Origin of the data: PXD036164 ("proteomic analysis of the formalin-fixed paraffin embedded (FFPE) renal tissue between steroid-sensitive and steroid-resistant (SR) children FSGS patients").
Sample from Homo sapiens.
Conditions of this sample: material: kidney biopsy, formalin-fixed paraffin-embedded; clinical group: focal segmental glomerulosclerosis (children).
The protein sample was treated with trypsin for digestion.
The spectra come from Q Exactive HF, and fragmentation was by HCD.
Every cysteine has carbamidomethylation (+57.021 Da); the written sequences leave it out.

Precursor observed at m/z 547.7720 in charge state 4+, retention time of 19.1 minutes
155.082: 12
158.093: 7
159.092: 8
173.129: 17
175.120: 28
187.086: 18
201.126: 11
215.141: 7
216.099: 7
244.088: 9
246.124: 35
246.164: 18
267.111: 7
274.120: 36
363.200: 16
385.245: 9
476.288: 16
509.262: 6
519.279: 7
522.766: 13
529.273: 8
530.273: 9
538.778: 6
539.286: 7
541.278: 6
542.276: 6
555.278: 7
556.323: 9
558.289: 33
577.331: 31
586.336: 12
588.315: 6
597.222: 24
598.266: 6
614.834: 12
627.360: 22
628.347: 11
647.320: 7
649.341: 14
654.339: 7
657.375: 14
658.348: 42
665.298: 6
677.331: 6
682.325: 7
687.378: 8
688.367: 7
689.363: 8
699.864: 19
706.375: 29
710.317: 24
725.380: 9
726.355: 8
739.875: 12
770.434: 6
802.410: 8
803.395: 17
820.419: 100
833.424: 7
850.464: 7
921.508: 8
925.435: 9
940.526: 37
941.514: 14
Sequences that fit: {"HESENLYSIACDK(+14.02)PQQVR": "fair", "HESENLYSIACD(+14.02)KPQQVR": "speculative"}
The site of the modification is ambiguous.
From protein: Collagen alpha-2(VI) chain (COL6A2, P12110) | Protein positions: 767-784 | Species: Homo sapiens | Observed mass: 2187.059 Da
Fragment ions, taking the likeliest candidate: 158.09: y1-NH3; 175.12: y1; 267.11: b2; 385.25: y6++; 522.77: y8++; 558.29: y9++; 597.22: b5; 614.83: y10++; 627.36: y5; 649.34: y11-H2O++; 658.35: y11++; 682.33: a6; 710.32: b6; 739.88: y12++